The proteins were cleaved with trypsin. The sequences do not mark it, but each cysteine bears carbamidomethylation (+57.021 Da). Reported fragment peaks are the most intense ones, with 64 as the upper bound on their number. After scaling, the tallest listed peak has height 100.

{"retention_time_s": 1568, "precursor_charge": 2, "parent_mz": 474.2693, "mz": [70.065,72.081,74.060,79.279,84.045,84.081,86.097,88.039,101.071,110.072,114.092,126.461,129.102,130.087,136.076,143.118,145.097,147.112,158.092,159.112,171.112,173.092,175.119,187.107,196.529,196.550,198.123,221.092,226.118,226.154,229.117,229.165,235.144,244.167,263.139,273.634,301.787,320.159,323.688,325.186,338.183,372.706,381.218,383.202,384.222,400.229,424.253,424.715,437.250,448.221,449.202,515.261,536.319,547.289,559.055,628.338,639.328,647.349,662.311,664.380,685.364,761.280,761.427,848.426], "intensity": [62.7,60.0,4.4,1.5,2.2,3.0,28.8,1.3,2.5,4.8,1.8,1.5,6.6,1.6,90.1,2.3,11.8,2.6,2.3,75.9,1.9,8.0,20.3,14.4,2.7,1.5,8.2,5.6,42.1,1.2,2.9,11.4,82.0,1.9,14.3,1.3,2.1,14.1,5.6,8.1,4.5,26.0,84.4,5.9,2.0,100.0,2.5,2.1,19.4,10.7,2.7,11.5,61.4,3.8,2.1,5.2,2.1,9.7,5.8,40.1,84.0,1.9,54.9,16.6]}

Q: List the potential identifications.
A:
- SVPQVVYR (99%)

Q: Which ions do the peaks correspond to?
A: imm(P) at 70.065 | imm(V) at 72.081 | imm(Q-NH3) at 84.045 | imm(Q) at 101.071 | imm(Y) at 136.076 | y1-NH3+ at 158.092 | a2+ at 159.112 | y1+ at 175.119 | b2+ at 187.107 | PQ-CO internal at 198.123 | PQ internal at 226.118 | VPQ internal at 325.186 | y2+ at 338.183 | y6-NH3++ at 372.706 | y6++ at 381.218 | VPQV internal at 424.253 | y3+ at 437.250 | y4+ at 536.319 | y5-NH3+ at 647.349 | y5+ at 664.380 | y6+ at 761.427
Likely also present: VYGLDPQR, 2+, precursor 474.25. Ions: b2+ at 263.139 | b3+ at 320.159 | y3+ at 400.229 | y5+ at 628.338 | y6+ at 685.364 | y7+ at 848.426